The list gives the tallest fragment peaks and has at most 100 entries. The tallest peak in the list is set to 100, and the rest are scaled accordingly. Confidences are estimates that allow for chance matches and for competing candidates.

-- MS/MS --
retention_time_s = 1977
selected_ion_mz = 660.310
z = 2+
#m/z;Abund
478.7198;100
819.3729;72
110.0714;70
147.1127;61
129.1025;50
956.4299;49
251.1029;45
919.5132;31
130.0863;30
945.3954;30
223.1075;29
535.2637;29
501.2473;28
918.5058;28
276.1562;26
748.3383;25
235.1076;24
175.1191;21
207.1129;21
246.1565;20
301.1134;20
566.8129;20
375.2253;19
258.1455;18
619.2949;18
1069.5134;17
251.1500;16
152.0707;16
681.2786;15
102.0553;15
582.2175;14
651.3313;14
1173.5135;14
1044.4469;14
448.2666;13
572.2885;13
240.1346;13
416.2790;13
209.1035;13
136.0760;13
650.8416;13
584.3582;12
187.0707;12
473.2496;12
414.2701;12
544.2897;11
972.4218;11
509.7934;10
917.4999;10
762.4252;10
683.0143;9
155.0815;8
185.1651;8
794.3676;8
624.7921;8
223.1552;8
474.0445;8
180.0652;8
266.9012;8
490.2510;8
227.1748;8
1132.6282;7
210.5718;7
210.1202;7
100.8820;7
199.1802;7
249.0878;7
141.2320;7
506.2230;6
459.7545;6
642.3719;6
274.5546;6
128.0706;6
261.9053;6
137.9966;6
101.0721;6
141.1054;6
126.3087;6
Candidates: unidentified

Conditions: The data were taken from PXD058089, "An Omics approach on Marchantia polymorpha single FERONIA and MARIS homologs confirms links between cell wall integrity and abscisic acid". Species of origin: Marchantia polymorpha. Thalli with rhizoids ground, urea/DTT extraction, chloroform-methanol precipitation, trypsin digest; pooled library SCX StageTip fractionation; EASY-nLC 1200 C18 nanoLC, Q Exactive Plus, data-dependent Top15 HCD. The sample: run type: fraction series; material: thallus with rhizoids; pooled conditions: Tak-1, Tak-2, Mpfer-1, Mpmri-1; extract: strong cation exchange fractionation; fraction: SCX fraction 7. Cleavage enzyme: trypsin. The mass spectrometer used was Q Exactive Plus, with HCD as the fragmentation method.